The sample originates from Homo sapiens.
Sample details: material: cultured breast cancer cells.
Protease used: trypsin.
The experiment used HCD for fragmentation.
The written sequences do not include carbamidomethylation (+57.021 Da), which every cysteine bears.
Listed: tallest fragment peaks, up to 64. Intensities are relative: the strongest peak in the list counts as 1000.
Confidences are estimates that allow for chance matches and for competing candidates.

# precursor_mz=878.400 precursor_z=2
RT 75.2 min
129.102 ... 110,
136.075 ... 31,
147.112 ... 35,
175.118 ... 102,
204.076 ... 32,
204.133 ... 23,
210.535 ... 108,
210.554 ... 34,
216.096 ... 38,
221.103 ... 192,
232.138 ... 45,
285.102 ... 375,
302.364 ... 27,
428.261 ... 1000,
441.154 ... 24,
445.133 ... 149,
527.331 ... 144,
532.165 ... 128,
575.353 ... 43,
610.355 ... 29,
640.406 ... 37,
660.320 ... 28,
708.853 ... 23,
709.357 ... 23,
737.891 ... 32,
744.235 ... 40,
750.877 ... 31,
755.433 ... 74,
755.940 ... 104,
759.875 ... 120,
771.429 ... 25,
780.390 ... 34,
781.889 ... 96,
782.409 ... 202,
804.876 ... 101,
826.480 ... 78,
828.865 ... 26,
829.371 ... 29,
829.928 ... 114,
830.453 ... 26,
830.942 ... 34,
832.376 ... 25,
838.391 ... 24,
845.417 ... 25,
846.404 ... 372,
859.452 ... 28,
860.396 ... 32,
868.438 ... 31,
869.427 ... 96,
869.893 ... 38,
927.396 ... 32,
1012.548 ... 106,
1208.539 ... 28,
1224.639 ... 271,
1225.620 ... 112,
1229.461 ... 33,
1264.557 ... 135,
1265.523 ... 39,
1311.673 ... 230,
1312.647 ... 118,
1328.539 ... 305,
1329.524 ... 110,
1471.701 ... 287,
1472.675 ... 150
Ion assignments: y1 175.118 | y2 232.138 | y4 428.261 | y5 527.331 | y6 640.406 | y7 826.480 | y9 1012.548 | y11 1224.639 | y12 1311.673 | y13 1471.701 | y14 2+ 804.876 | b2 285.102 | b3 445.133 | b4 532.165 | b6 744.235 | b10 1229.461 | b11 1328.539 | b2-CH4SO 221.103 | parent-CH4SO 2+ 846.404 | parent-NH3 2+ 869.893
ID: M(+15.99)HCSPDGEWLVPVGR
P(correct): 0.99
Explained intensity: 61% | Protein: Ephrin type-A receptor 1 (EPHA1, P21709) | Species: Homo sapiens